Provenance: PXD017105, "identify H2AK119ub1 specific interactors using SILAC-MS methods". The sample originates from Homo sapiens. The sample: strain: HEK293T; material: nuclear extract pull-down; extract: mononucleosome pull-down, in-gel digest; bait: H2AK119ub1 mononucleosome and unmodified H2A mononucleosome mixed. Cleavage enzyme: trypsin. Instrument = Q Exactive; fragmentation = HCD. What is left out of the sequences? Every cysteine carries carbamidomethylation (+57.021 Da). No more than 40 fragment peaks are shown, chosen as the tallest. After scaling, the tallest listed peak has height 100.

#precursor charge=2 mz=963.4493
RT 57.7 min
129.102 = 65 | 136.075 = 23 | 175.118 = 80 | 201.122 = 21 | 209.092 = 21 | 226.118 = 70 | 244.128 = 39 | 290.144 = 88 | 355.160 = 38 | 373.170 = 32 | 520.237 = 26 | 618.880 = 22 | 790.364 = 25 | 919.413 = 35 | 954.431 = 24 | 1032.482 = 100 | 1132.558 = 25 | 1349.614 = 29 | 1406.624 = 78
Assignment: DKEFGSMVLELNASDDR, 0.99
Elemental formula: C80H128N22O31S
Mass error: +0.2 ppm
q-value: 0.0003
Species: Homo sapiens
Ions assigned: y1 at 175.118 | b2-H2O at 226.118 | b2 at 244.128 | y2 at 290.144 | b3-H2O at 355.160 | b3 at 373.170 | b4 at 520.237 | y7 at 790.364 | y8 at 919.413 | parent-H2O++ at 954.431 | y9 at 1032.482 | y12 at 1349.614